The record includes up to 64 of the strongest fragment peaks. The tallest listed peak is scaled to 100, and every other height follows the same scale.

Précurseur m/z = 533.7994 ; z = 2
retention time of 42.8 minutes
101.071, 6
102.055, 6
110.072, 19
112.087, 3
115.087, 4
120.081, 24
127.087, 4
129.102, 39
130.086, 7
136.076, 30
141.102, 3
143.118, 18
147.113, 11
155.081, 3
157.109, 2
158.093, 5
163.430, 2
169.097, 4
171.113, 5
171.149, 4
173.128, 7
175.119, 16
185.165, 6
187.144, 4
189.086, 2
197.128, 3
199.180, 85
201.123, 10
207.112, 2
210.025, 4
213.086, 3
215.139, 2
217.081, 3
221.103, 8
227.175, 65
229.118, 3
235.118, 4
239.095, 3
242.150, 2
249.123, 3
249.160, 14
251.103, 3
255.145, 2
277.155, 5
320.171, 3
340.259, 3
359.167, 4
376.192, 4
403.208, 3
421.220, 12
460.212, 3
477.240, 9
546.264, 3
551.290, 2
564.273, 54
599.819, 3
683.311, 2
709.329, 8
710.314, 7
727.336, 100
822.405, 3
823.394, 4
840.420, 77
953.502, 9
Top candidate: LLIYSTNSR
Est. probability: 0.99
Alternative assignments: none in contention
Mods: none; Calculated monoisotopic mass: 1065.5819 Da; Precursor mass error: +2.2 ppm; Bond coverage: 7 of 8; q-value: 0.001; Protein match: Ig-like domain-containing protein (A0A8D1NMG1); Protein positions: 102-110; Taxon: Sus scrofa; Precursor neutral mass: 1065.584 Da
Ion assignments: 112.09 imm R-NH3, 136.08 imm Y, 157.11 y1-H2O, 158.09 y1-NH3, 175.12 y1, 189.09 ST internal, 199.18 a2, 227.18 b2, 249.16 IY-CO internal, 251.10 YS internal, 277.16 IY internal, 340.26 b3, 359.17 y3-NH3, 376.19 y3, 460.21 y4-NH3, 477.24 y4, 546.26 y5-H2O, 564.27 y5, 709.33 y6-H2O, 710.31 y6-NH3, 727.34 y6, 822.41 y7-H2O, 823.39 y7-NH3, 840.42 y7, 953.50 y8

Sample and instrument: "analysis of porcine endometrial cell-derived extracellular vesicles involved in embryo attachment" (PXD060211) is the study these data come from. Sample source (organism): Sus scrofa domesticus. Sample details: strain: primary endometrial cells; material: extracellular vesicles from cell culture medium; medium: DMEM without fetal bovine serum. For digestion, trypsin was used. Analysis was carried out on Q Exactive.